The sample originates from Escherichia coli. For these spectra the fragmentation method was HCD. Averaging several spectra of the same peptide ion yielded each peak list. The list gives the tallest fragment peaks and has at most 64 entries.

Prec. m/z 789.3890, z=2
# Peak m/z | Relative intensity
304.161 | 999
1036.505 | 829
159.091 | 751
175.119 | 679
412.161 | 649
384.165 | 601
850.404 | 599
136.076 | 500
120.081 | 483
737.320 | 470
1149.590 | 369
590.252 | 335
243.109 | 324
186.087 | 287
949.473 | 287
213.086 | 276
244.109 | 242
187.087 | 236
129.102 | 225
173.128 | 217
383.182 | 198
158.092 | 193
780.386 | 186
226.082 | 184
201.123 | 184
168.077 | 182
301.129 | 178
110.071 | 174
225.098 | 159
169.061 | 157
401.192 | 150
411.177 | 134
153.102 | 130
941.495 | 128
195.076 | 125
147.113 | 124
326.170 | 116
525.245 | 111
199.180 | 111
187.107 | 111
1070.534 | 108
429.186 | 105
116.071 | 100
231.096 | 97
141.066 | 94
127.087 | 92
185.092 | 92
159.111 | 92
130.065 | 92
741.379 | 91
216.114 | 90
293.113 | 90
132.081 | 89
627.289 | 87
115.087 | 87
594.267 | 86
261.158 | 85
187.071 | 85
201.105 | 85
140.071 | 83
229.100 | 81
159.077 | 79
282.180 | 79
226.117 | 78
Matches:
- QGGWLSVLFGNDER - secure
Calculated monoisotopic mass: 1576.7634 Da
Bond coverage: 10 of 13
Residues the ladder does not order: Q1-G2, G10-D12
Peaks accounted for: imm F = 120.081, a2 = 158.092, imm W = 159.091, SV-CO internal = 159.111, b2-H2O = 168.077, b2-NH3 = 169.061, LS-CO internal = 173.128, y1 = 175.119, b2 = 186.087, SV internal = 187.107, LS internal = 201.123, GW-CO internal = 216.114, b3-H2O = 225.098, b3-NH3 = 226.082, b3 = 243.109, GW internal = 244.109, LF internal = 261.158, GGW internal = 301.129, y2 = 304.161, a4 = 401.192, b4-H2O = 411.177, b4-NH3 = 412.161, b4 = 429.186, b5-NH3 = 525.245, y5 = 590.252, y6 = 737.320, precursor-H2O²⁺ = 780.386, y7 = 850.404, y8 = 949.473, y9 = 1036.505, y10 = 1149.590